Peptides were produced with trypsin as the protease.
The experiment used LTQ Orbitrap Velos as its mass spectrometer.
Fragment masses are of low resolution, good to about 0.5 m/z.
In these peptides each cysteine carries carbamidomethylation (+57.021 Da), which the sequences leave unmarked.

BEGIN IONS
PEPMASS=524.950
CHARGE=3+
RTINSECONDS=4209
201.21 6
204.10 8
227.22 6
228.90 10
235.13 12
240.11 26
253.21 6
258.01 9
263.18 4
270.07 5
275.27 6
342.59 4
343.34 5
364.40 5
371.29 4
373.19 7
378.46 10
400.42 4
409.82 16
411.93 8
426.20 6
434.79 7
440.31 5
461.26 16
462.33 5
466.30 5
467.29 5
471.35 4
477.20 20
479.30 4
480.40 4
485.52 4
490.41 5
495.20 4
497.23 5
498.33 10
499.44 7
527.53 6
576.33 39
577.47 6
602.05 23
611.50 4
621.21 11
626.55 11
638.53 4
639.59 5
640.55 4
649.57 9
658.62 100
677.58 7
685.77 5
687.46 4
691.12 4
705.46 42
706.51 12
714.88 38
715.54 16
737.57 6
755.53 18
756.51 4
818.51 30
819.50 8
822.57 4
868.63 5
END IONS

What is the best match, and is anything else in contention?
#1 GSILRVELEDWAGK: 0.99

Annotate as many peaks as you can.
658.62 (y11^2), 705.46 (y6), 576.33 (y5), 714.88 (y12^2), 818.51 (y7), 240.11 (b3-18), 602.05 (y10^2), 477.20 (y12^3), 755.53 (b7), 409.82 (y7^2), 461.26 (y4), 706.51 (y6 13C), 626.55 (b6), 378.46 (b7^2), 204.10 (y2), 819.50 (y7 13C), 434.79 (b8^2), 527.53 (b5), 275.27 (y3), 577.47 (y5 13C), 868.63 (b8), 462.33 (y4 13C), 371.29 (b4), 756.51 (b7 13C)

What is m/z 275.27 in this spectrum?
That's y3 at m/z 275.27, in other words the last 3 residues (AGK), charge 1+.

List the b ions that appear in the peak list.
b4, b5, b6, b7 and b8.